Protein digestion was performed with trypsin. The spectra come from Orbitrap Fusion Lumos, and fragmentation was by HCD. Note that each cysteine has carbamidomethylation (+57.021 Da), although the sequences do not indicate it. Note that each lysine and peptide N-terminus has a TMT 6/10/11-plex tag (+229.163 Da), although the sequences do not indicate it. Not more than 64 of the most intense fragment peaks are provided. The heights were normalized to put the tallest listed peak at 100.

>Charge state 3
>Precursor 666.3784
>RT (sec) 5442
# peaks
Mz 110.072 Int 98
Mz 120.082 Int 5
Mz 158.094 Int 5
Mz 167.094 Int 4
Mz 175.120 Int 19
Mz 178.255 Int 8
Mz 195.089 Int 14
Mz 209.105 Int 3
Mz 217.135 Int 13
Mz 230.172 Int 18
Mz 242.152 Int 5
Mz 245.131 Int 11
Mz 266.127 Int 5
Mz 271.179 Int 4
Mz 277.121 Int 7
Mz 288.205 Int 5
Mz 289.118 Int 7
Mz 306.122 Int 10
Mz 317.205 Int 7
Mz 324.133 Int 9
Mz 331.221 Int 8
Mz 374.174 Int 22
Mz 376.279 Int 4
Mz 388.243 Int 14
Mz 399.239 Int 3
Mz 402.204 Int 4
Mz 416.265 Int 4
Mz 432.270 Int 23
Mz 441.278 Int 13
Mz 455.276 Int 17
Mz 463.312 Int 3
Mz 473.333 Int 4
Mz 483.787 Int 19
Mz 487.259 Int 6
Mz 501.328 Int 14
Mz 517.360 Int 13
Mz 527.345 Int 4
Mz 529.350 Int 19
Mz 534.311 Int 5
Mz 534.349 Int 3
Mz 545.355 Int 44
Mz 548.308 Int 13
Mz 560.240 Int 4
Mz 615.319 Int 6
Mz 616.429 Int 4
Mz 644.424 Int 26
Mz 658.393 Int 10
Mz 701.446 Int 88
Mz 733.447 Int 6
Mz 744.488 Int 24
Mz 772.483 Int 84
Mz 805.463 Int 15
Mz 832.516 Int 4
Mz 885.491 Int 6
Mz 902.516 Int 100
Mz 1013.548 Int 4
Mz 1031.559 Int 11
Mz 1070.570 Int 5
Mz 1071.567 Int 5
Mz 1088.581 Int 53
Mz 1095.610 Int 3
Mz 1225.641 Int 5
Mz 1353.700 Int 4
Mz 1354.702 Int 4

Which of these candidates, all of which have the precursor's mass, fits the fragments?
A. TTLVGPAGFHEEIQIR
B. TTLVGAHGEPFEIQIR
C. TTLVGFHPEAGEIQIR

Select B (TTLVGAHGEPFEIQIR).

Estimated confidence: 0.99
Annotation: 902.52 (y7) | 110.07 (H immonium) | 701.45 (b5) | 772.48 (b6) | 1088.58 (y9) | 545.36 (b3) | 644.42 (b4) | 744.49 (a6) | 432.27 (b2) | 374.17 (internal EPF) | 483.79 (b8^2) | 529.35 (y4) | 175.12 (y1) | 230.17 (intact tag) | 455.28 (b7^2) | 805.46 (y6) | 195.09 (internal HG) | 217.14 (internal PF-CO) | 517.36 (a3) | 548.31 (b9^2) | 1031.56 (y8) | 245.13 (internal PF) | 306.12 (internal HGE-H2O) | 658.39 (y5) | 324.13 (internal HGE) | 331.22 (b1) | 277.12 (internal FE) | 615.32 (internal PFEIQ) | 885.49 (y7-NH3) | 487.26 (internal PFEI) | 1225.64 (y10) | 266.13 (internal GAH) | 158.09 (y1-NH3) | 1071.57 (y9-H2O 13C) | 288.21 (y2) | 242.15 (internal IQ) | 1070.57 (y9-H2O) | 120.08 (F immonium) | 271.18 (y2-NH3) | 1354.70 (y12 13C) | 616.43 (a4) | 1353.70 (y12) | 416.27 (y3) | 527.35 (b3-H2O) | 167.09 (internal HG-CO) | 1013.55 (y8-H2O) | 209.11 (internal AH) | 399.24 (y3-NH3) | 1095.61 (b9)